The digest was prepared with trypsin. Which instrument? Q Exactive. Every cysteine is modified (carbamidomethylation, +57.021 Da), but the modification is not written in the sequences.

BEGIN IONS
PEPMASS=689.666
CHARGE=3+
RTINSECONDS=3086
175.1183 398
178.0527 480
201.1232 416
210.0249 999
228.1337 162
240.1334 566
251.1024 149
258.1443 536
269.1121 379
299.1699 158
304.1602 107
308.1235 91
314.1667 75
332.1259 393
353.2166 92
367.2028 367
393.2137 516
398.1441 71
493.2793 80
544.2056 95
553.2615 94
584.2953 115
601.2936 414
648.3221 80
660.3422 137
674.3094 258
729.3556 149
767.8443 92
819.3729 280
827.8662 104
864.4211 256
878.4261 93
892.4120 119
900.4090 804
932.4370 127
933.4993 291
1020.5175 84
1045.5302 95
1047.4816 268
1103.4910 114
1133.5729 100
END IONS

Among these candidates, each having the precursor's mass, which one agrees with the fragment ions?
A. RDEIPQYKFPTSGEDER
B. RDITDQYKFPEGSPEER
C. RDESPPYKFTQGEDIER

Choose B, RDITDQYKFPEGSPEER. Matching the b and y ions to the spectrum gives 2 for A, 10 for B and 2 for C.

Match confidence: 99%
Peak identities: 900.4090 y8, 601.2936 b5, 175.1183 y1, 367.2028 b3-H2O, 1047.4816 y9, 674.3094 y6, 864.4211 a7, 729.3556 b6, 892.4120 b7, 584.2953 b9^2+, 304.1602 y2, 1020.5175 b8